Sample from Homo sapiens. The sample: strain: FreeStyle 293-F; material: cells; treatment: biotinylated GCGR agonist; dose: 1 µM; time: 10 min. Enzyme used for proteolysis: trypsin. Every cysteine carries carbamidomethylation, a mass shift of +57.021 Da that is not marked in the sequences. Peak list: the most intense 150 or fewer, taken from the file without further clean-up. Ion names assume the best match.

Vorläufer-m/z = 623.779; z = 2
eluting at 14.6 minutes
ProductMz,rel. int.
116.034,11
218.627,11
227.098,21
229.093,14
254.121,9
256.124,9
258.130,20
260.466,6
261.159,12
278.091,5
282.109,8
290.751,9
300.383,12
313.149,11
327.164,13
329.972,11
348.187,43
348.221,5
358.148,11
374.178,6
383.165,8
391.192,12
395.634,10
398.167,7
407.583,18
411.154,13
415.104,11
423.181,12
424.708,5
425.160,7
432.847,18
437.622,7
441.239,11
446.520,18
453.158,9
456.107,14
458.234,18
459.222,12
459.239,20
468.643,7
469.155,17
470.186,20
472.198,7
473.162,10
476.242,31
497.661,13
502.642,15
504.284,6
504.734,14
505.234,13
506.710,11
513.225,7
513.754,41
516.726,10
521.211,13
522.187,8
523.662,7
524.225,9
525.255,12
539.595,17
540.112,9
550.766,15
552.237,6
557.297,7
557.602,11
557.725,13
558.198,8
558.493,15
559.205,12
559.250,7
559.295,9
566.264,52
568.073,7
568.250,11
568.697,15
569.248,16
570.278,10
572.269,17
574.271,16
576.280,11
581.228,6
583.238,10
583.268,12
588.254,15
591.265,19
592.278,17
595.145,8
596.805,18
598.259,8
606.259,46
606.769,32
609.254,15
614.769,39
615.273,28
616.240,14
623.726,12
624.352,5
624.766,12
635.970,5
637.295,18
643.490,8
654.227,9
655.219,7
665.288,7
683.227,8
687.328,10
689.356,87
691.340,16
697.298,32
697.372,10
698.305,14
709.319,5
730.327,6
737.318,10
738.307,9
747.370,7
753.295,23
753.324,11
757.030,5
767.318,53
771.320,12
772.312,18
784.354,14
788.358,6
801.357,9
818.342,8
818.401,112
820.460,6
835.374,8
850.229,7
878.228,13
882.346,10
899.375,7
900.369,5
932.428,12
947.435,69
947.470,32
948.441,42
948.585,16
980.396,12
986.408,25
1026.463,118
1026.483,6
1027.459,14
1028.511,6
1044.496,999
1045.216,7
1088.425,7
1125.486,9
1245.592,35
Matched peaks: 261.159 is y2 +NK, 348.187 is y3 +S, 476.242 is y4 +Q, 689.356 is y6 +NV, 818.401 is y7 +E, 947.435 is y8 +E, 1044.496 is y9 +P, 566.264 is y10++ +S, 558.198 is b5, 771.320 is b7 +NV, 899.375 is b8 +Q, 986.408 is b9 +S, 458.234 is y4-H2O, 459.222 is y4-NH3, 557.297 is y5-H2O, 1026.483 is y9-H2O, 513.754 is y9-H2O++, 282.109 is b3-H2O, 411.154 is b4-H2O, 654.227 is b6-H2O, 655.219 is b6-NH3, 753.295 is b7-H2O, 882.346 is b8-NH3, 614.769 is precursor-H2O++, 470.186 is int PEEN, 615.273 is precursor-H2O++ 13C, 948.441 is y8 13C
First choice: DSPEENVQSNK
Match probability: 99%
Modified residues: none
Elemental formula: C49H79N15O23
Theoretical neutral mass: 1245.5473 Da
Backbone bonds with an ion: 8 of 10
Species: Homo sapiens